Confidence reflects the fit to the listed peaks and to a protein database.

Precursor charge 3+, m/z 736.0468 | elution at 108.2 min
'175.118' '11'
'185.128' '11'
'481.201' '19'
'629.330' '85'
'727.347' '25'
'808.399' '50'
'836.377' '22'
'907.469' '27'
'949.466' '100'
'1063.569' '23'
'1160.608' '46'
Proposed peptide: AQVVGHDEIPPGVVTMNSTVR
Confidence: high
Modified residues: none; Chemical formula: C94H156N28O31S; Monoisotopic mass: 2205.1212 Da; Bonds covered: 7 of 20; Protein's organism: Pseudomonas aeruginosa; Measured neutral mass: 2205.119 Da; Order taken from the database: A1-E8, G12-V13, T15-V20
Assignments:
mz,ion
949.47,b9
629.33,y12++
808.40,y7
1160.61,y11
907.47,y8
1063.57,y10
836.38,b8
175.12,y1

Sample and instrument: Sample: Pseudomonas aeruginosa PAO1. Conditions of this sample: material: cells; medium: M9 minimal medium; time: 16 h (mid-log phase). Peptides were generated by digestion with trypsin. Acquisition was done on Q Exactive.